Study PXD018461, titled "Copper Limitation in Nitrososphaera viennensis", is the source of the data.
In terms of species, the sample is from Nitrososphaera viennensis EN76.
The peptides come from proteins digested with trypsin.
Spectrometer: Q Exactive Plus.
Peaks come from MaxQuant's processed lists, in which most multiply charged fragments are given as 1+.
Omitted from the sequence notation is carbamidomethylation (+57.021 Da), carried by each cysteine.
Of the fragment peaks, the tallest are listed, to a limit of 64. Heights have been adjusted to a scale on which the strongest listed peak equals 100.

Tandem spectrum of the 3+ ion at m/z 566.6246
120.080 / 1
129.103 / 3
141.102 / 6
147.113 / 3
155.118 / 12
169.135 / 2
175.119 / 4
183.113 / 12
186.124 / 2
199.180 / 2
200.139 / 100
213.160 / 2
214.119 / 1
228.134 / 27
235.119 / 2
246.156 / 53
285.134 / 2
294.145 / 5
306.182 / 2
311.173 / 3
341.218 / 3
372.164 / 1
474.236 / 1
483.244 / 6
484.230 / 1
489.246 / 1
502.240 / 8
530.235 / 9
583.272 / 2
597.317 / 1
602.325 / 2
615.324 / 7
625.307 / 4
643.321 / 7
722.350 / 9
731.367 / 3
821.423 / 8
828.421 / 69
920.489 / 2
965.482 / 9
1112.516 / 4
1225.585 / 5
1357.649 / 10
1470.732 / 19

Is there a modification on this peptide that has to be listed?
None to report.

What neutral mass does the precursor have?
1696.852 Da, the result of (m/z minus 1.00728) times 3.

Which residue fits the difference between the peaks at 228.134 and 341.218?
The observed gap, 113.084, agrees with the residue mass of leucine or isoleucine (L/I), 113.084.

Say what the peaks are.
- 175.119: y1
- 246.156: y2
- 489.246: y5
- 602.325: y6
- 731.367: y7
- 828.421: y8
- 965.482: y9
- 483.244: y9++
- 1357.649: y13
- 1470.732: y14
- 228.134: b2
- 341.218: b3
- 474.236: y9-H2O++
- 200.139: a2
- 235.119: internal HP
- 285.134: internal FH
- 372.164: internal SFH
- 583.272: internal PELAGD
- 120.080: immonium F

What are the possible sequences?
NIIGTSFHPELAGDAR [confident]

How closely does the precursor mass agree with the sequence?
m/z (calc) = 566.6250; error = -0.8 ppm.

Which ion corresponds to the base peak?
The ion a2 accounts for m/z 200.139: the first 2 residues (NI), charge 1+, minus CO.